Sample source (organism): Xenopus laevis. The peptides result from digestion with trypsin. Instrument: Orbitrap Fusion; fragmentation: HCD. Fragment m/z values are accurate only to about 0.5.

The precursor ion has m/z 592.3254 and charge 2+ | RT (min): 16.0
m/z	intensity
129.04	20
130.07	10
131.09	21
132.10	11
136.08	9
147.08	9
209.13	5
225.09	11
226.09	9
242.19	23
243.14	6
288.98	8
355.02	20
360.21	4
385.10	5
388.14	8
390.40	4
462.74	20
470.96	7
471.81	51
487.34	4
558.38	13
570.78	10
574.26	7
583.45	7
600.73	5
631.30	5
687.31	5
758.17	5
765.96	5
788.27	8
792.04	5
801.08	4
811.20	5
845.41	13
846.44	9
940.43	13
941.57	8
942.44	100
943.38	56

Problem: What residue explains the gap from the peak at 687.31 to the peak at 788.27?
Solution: A residue mass of 101.05, that of threonine (T), matches the observed gap of 100.96.

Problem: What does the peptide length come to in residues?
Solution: Peptide length = 12 residues.

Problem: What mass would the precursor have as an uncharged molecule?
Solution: 1182.636 Da. Working: subtract the proton mass 1.00728 from the m/z, then multiply by 2.

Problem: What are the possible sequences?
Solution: LQPGTEAVVGGR (confidence 99%)

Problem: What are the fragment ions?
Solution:
y3: 288.98
y4: 388.14
y5: 487.34
y6: 558.38
y7: 687.31
y8: 788.27
y9: 845.41
y10: 942.44
y10(2+): 471.81
b2: 242.19
y10-H2O(2+): 462.74
b2-NH3: 225.09
precursor-H2O(2+): 583.45
y9 13C: 846.44
y10 13C: 943.38

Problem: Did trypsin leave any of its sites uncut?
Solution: None.

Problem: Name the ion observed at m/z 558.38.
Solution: m/z 558.38 represents y6, namely the last 6 residues (AVVGGR), charge 1+.